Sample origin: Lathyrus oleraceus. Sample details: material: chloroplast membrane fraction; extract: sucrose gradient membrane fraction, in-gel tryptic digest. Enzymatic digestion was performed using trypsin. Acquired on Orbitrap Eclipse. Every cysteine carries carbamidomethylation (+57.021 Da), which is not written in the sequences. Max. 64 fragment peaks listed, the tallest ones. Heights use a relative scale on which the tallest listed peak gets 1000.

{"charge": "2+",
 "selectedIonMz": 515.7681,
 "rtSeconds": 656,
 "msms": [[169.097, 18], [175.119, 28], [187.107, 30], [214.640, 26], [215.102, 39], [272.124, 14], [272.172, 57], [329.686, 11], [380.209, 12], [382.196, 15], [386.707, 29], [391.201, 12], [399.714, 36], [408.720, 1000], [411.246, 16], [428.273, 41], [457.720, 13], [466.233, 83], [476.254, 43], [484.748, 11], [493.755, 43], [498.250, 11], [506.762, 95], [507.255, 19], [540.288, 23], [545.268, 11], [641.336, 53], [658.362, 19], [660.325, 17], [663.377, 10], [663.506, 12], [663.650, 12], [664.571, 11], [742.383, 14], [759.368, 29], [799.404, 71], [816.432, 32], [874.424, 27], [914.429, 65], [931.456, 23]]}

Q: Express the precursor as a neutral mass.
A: By the relation M = (m/z − 1.00728) × 2, M is 1029.522 Da.

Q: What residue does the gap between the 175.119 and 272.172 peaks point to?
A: Subtraction gives 97.053, which matches the residue mass of proline (P) (97.053).

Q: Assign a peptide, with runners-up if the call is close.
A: VDGTTERPR (0.99)

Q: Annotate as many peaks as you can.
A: 175.119 [y1 +R], 272.172 [y2 +P], 428.273 [y3 +R], 658.362 [y5 +TE], 329.686 [y5 2+], 380.209 [y6 2+ +T], 816.432 [y7 +G], 408.720 [y7 2+], 931.456 [y8 +D], 466.233 [y8 2+], 215.102 [b2 +VD], 272.124 [b3 +G], 759.368 [b7], 411.246 [y3-NH3], 540.288 [y4-NH3], 641.336 [y5-NH3], 742.383 [y6-NH3], 799.404 [y7-NH3], 399.714 [y7-H2O 2+], 914.429 [y8-NH3], 457.720 [y8-NH3 2+], 187.107 [a2], 506.762 [parent-H2O 2+], 507.255 [parent-NH3 2+]

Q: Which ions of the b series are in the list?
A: b2, b3 and b7.